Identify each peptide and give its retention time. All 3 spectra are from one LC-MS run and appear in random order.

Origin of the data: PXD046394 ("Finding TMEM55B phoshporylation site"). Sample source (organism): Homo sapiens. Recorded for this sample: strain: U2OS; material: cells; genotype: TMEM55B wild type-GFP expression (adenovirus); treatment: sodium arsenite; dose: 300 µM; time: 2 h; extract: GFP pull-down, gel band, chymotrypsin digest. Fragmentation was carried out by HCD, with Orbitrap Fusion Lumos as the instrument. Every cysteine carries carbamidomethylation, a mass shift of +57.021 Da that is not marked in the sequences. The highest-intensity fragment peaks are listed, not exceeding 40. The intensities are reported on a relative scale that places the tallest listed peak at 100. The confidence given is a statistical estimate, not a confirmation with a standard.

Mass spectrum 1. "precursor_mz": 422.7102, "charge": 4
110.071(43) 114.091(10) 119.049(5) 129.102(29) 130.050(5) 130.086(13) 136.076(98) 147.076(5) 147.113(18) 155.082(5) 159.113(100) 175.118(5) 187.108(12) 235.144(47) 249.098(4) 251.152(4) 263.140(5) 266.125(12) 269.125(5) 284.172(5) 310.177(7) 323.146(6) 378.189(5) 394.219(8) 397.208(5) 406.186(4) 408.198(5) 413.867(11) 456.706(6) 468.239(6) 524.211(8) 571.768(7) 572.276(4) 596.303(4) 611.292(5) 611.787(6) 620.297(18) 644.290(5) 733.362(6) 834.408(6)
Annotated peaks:
- 147.113: y1 +K
- 310.177: y2 +Y
- 397.208: y3 +S
- 596.303: y5 +QA
- 733.362: y6 +H
- 834.408: y7 +T
- 571.768: y10++ +GNH
- 620.297: y11++ +P
- 413.867: y11+++
- 187.108: b2 +SV
- 129.102: y1-H2O
- 130.086: y1-NH3
- 147.076: y2-NH3++
- 611.292: y11-H2O++
- 611.787: y11-NH3++
- 159.113: a2
- 155.082: int. PG
- 235.144: int. VY-CO
- 263.140: int. VY
- 266.125: int. HQ
- 269.125: int. PGN
- 406.186: int. PGNH
- 644.290: int. PGNHTH
- 110.071: imm. H
- 136.076: imm. Y
Sequence: SVYVPGNHTHQASYK (confidence 99%)
Retention time: 19.9 min

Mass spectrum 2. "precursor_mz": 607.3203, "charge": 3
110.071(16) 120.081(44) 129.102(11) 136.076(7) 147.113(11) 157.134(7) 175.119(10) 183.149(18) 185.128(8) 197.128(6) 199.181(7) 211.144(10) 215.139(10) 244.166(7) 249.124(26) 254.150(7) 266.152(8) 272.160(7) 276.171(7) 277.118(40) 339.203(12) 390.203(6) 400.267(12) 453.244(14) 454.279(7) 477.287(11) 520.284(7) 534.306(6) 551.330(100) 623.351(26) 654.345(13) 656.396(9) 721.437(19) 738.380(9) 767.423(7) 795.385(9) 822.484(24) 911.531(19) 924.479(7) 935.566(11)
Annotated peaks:
- 147.113: y1 +K
- 623.351: y5
- 738.380: y6 +D
- 924.479: y8 +SV
- 211.144: b2 +PI
- 339.203: b3 +Q
- 654.345: b6 +LSD
- 767.423: b7 +L
- 129.102: y1-H2O
- 183.149: a2
- 110.071: imm. H
Sequence: PIQLSDLESVDPELHK (confidence 99%)
Retention time: 32.0 min

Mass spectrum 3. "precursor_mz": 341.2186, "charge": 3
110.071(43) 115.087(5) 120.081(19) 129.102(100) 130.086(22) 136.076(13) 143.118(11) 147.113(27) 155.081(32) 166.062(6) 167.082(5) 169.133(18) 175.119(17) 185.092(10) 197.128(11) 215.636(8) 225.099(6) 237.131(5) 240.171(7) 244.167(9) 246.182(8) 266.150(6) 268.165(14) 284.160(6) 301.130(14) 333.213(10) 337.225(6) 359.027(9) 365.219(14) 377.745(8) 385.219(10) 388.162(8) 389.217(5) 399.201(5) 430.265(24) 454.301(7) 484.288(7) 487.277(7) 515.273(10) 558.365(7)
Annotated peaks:
- 147.113: y1 +K
- 246.182: y2 +V
- 333.213: y3 +S
- 430.265: y4 +P
- 215.636: y4++
- 558.365: y5 +K
- 377.745: y7++ +PV
- 155.081: b2 +PG
- 268.165: b3 +I
- 365.219: b4 +P
- 129.102: y1-H2O
- 130.086: y1-NH3
- 240.171: a3
- 337.225: a4
- 266.150: int. PSV-H2O
- 284.160: int. PSV
Sequence: PGIPVKPSVK (confidence 99%)
Retention time: 21.5 min